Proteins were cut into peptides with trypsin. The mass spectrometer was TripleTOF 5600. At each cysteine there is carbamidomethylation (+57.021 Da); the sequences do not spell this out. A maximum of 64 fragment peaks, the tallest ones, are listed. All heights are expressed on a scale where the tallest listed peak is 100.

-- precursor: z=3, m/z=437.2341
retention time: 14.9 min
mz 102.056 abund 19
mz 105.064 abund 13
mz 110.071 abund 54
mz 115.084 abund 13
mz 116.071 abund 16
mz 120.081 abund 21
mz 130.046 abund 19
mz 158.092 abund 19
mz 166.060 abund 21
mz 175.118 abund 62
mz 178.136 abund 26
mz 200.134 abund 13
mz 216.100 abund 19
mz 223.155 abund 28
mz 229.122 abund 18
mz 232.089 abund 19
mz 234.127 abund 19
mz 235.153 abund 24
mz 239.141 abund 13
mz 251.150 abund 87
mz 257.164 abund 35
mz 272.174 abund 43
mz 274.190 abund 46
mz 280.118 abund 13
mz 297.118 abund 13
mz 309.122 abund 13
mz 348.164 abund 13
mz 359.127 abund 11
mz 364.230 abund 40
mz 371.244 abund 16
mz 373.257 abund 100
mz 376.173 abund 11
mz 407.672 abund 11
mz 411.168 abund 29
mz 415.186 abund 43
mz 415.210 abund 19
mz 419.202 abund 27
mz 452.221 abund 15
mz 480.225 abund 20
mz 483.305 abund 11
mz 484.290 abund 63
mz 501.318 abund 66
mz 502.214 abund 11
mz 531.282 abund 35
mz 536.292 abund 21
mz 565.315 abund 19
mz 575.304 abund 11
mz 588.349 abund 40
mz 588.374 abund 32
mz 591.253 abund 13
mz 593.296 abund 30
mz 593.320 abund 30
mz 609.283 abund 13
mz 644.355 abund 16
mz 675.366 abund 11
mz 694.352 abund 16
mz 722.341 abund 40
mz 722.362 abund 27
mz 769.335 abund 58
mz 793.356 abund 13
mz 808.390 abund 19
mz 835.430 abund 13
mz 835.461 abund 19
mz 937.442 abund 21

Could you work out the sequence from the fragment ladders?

The 3+ precursor ion, m/z 437.2341, has neutral mass 1308.680 Da.

From a start of water plus a proton (19.018), the y ions read from the C-terminal end:
y1 175.118: +156.100 = R
y2 274.190: +99.072 = V
y3 373.257: +99.067 = V
y4 501.318: +128.061 = Q
y5 588.349: +87.031 = S
Mass difference, last y ion to MH+: 721.34 = an unassigned stretch

Here is the b series, read from the N-terminus and starting from a proton (1.007):
b2 251.150: +250.143 = perhaps H + L/I (order unknown)
b3 364.230: +113.080 = L/I
b5 536.292: +172.062 = perhaps D + G (order unknown)
b6 593.296: +57.004 = G
b7 722.341: +129.045 = E
b9 937.442: +215.101 = perhaps N + T, or Q + S (order unknown)
The gap from the last b ion to the whole peptide (MH+, less water) is 354.24, which corresponds to an unassigned stretch

Putting the steps together: [250.143]L[172.062]GESQVVR. This is not a full sequence. Mass does not tell L from I, so L stands for either.

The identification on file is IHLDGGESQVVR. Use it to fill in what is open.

The gap of 250.143 is IH, calculated 250.143.
The gap of 172.062 is DG, calculated 172.048.
Peptide mass: 1308.679 Da (calculated).

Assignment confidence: 99%
Matched peaks:
* 373.257 = y3
* 251.150 = b2
* 501.318 = y4
* 484.290 = y4-NH3
* 175.118 = y1
* 110.071 = imm. H
* 274.190 = y2
* 588.349 = y5
* 722.341 = b7
* 364.230 = b3
* 257.164 = y2-NH3
* 593.296 = b6
* 223.155 = a2
* 536.292 = b5
* 937.442 = b9
* 216.100 = int(SQ)
* 158.092 = y1-NH3
* 102.056 = imm. E
* 694.352 = a7
* 483.305 = y4-H2O
* 575.304 = b6-H2O